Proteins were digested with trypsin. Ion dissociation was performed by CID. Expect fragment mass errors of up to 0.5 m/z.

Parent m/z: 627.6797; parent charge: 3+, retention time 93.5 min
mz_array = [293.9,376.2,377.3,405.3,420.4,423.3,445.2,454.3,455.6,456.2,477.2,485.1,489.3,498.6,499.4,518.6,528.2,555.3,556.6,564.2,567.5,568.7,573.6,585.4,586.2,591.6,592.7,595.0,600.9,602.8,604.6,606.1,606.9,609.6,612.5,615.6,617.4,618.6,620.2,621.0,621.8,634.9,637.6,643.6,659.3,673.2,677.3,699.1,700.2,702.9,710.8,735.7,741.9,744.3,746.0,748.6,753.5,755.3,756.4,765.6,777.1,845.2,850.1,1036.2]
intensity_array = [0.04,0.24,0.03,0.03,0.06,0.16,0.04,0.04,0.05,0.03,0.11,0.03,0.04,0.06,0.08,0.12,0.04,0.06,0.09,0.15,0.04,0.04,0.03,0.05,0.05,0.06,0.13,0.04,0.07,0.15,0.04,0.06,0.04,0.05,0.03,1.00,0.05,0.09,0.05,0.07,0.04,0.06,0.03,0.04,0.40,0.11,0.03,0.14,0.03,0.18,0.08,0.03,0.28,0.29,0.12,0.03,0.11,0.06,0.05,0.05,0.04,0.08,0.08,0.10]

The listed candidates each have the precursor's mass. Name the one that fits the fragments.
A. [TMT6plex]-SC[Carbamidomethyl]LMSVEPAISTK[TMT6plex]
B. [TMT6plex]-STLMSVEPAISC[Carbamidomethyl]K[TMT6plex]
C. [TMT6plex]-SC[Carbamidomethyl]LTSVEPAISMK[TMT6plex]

Choice A ([TMT6plex]-SC[Carbamidomethyl]LMSVEPAISTK[TMT6plex]). Totals of matched b and y ions: 9 for A, 1 for B and 3 for C.

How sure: near certain
Fragment matches:
  659.3 b10++
  744.3 b12-H2O++
  376.2 y1
  702.9 y11++ or b11++
  423.3 y6++
  602.8 b9++
  564.2 y3
  518.6 b7++
  753.5 b12++
  477.2 y2 or b2
  1036.2 b7
  845.2 y6
  677.3 y4
  377.3 y1 M+1